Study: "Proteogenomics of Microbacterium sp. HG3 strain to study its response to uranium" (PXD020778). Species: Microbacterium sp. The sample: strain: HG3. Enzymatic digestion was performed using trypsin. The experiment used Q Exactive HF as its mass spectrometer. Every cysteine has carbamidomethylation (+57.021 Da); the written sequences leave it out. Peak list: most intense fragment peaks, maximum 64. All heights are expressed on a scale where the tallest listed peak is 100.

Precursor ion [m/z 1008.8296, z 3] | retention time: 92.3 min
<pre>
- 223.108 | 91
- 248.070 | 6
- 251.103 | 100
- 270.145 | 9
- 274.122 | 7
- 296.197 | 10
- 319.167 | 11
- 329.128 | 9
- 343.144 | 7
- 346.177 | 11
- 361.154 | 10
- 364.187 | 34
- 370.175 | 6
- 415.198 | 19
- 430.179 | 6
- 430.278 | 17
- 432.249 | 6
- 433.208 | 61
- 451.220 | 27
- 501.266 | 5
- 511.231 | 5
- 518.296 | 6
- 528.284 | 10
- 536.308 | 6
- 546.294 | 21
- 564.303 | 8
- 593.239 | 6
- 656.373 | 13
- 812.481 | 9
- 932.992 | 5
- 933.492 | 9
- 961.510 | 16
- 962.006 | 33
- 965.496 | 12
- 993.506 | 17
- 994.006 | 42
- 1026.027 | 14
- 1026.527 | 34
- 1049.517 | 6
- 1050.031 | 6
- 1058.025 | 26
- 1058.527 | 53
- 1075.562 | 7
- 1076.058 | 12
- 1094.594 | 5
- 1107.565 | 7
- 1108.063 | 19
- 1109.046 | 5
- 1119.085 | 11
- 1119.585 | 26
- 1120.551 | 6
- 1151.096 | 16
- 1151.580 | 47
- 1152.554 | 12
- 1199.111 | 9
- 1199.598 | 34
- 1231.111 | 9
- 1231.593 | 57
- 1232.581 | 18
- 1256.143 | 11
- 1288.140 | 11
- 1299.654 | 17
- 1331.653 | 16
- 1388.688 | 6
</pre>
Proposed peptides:
  SYLSLCSVEGGM[+15.9949]EIEELAVERPEALAR | 90%
Calculated monoisotopic mass: 3023.4580 Da
Error: +3.0 ppm
Precursor neutral mass: 3023.467 Da
Order taken from the database: S1-Y2, C6-S7, G10-E20, P22-E23, A24-R27
Peak identities: 223.108 a2; 248.070 internal CS; 251.103 b2; 274.122 internal LC; 343.144 internal SLC-H2O; 346.177 b3-H2O; 361.154 internal SLC; 364.187 b3; 430.278 y4; 433.208 b4-H2O; 451.220 b4; 536.308 a5; 546.294 b5-H2O; 564.303 b5; 656.373 y6; 812.481 y7; 961.510 y18-CH4SO^2; 962.006 y18-CH4SO^2 13C; 993.506 y18^2; 1026.027 y19-CH4SO^2; 1049.517 y19-NH3^2; 1058.025 y19^2; 1058.527 y19^2 13C; 1075.562 y20-CH4SO^2; 1076.058 y20-CH4SO^2 13C; 1094.594 y10-NH3; 1107.565 y20^2; 1108.063 y20^2 13C